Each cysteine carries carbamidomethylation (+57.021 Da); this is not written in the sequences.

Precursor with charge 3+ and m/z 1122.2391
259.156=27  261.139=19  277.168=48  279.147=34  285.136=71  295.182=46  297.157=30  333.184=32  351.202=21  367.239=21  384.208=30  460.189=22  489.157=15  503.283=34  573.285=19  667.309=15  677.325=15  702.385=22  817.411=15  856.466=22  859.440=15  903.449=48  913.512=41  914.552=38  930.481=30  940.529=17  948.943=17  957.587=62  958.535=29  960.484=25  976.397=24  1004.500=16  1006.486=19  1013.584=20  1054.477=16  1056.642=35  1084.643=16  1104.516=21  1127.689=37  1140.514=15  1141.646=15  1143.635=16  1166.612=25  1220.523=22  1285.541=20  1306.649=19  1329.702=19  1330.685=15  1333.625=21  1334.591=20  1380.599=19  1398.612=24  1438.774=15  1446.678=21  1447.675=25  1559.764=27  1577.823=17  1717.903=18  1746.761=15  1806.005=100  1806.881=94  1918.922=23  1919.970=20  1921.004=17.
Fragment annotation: y(6) = 702.385, y(7) = 817.411, y(8) = 930.481, y(10) = 1166.612, y(11) = 1329.702, y(13) = 1577.823, y(15)++ = 903.449, b(2) = 285.136, b(3) = 384.208, b(9) = 976.397, b(11) = 1220.523, b(12) = 1333.625, b(12)++ = 667.309, b(13) = 1446.678, b(14) = 1559.764, b(13) iso1 = 1447.675
First choice: FHVDSSSESPFLILPMTFYHVLDETSPLR [high]
Formula: C155H230N36O46S
From protein: ATP-sensitive inward rectifier potassium channel 15 (KCNJ15, Q99712)
Position in protein: 237-265
Taxon: Homo sapiens
Observed mass: 3363.695 Da

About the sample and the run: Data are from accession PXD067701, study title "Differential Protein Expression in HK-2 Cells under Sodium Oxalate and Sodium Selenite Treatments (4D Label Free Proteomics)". Origin (species): Homo sapiens. Experimental condition: strain: HK-2; material: cells; treatment: sodium oxalate. The proteins had been digested by trypsin. Spectra were recorded on Q Exactive using HCD fragmentation.